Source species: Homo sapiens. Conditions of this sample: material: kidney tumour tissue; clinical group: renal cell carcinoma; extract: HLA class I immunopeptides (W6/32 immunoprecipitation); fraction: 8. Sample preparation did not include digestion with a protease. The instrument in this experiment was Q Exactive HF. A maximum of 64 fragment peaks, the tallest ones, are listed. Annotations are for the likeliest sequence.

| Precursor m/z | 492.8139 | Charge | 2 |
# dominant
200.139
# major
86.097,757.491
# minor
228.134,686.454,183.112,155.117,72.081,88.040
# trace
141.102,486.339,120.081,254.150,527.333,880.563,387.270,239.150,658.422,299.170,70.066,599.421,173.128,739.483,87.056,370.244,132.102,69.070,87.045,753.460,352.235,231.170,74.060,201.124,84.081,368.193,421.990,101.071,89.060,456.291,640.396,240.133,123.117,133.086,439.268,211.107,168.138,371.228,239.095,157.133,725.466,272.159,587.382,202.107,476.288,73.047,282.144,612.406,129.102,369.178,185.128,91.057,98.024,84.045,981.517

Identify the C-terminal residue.
Valine [V].

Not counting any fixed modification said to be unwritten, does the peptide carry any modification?
No, none to report.

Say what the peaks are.
231.17 y2
387.27 y3
486.34 y4
599.42 y5
686.45 y6
757.49 y7
228.13 b2
299.17 b3
370.24 y3-NH3
739.48 y7-H2O
211.11 b2-NH3
282.14 b3-NH3
368.19 b4-H2O
369.18 b4-NH3
87.06 a1
200.14 a2
157.13 internal IA-CO
173.13 internal SL-CO
183.11 internal SL-H2O
185.13 internal IA
201.12 internal SL
254.15 internal IAS-H2O
272.16 internal IAS
371.23 internal ASLV
456.29 internal SLVR
72.08 imm. V
86.10 imm. L/I

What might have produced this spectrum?
NIASLVRLV (confidence 99%)